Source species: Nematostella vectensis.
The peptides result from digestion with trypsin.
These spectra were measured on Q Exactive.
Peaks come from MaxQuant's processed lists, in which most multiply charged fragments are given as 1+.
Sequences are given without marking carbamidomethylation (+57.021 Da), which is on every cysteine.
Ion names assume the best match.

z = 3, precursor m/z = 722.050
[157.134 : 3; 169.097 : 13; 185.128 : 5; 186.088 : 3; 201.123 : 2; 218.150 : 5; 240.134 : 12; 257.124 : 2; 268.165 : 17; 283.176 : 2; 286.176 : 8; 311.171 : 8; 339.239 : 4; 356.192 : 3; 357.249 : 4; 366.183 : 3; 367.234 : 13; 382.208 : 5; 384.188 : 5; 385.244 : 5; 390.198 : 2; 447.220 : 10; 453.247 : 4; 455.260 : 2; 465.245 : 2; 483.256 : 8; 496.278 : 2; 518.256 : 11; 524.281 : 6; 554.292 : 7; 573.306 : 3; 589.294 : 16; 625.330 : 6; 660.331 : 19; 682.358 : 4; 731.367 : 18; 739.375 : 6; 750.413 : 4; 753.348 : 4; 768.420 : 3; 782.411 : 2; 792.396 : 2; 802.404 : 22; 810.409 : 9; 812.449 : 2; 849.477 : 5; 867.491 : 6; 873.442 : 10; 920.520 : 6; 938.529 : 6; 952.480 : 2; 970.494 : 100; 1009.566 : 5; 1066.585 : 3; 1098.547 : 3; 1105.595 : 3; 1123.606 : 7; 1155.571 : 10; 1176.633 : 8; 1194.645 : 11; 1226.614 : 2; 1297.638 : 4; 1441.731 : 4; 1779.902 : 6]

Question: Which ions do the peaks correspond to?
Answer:
ion	m/z
y2 +KA	218.15
y6	518.26
y7 +A	589.29
y8 +A	660.33
y9 +A	731.37
y9++	366.18
y10 +A	802.40
y11 +A	873.44
y12 +P	970.49
y14 +GA	1098.55
y15 +G	1155.57
y16 +A	1226.61
y17 +A	1297.64
y23	1779.90
b2 +LA	185.13
b3 +T	286.18
b4 +V	385.24
b9	768.42
b10 +V	867.49
b11 +A	938.53
b12 +A	1009.57
b13 +G	1066.59
b14 +G	1123.61
b15 +A	1194.65
y2-NH3	201.12
y12-H2O	952.48
b3-H2O	268.17
b4-H2O	367.23
b9-H2O	750.41
b10-H2O	849.48
b11-H2O	920.52
b14-H2O	1105.60
b15-H2O	1176.63
a2	157.13
a4	357.25
int. AP	169.10
int. GGA	186.09
int. APA	240.13
int. AAGG	257.12
int. APAA	311.17
int. PAAAA	382.21
int. PTGGA	384.19
int. PAAAAA	453.25
int. PTGGAV	483.26

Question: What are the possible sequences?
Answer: LATVPTGGAVAAGGAPAAAAAGGDAKA
Chance of being right: 99%

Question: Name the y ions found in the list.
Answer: y2, y6, y7, y8, y9, y10, y11, y12, y14, y15, y16, y17 and y23.